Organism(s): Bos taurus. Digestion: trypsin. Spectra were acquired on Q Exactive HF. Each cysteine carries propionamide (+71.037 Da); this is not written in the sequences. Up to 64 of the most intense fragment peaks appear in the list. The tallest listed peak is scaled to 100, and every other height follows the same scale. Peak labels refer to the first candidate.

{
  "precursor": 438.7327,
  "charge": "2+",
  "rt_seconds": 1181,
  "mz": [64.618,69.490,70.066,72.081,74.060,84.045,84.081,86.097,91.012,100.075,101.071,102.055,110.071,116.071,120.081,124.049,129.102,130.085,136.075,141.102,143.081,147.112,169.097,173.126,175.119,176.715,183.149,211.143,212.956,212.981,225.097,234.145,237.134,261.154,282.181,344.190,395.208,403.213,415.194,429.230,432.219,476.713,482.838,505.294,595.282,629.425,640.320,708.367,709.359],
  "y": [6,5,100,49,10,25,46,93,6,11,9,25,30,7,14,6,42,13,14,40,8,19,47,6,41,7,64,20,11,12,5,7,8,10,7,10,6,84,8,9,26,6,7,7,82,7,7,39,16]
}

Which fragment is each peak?
Imm-P 70.066; Imm-L/I 86.097; y6(2+) 403.213; y4 595.282; PI-CO internal 183.149; b2 169.097; y1 175.119; a2 141.102; y5 708.367; y3 432.219; Imm-E 102.055; Imm-E-H2O 84.045; PI internal 211.143; Imm-Y 136.075; Imm-Q 101.071; y3-NH3 415.194; b3 282.181

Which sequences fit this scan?
* APIYQER, probability 99%

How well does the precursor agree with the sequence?
The expected m/z is 438.7323, making the error +0.8 ppm.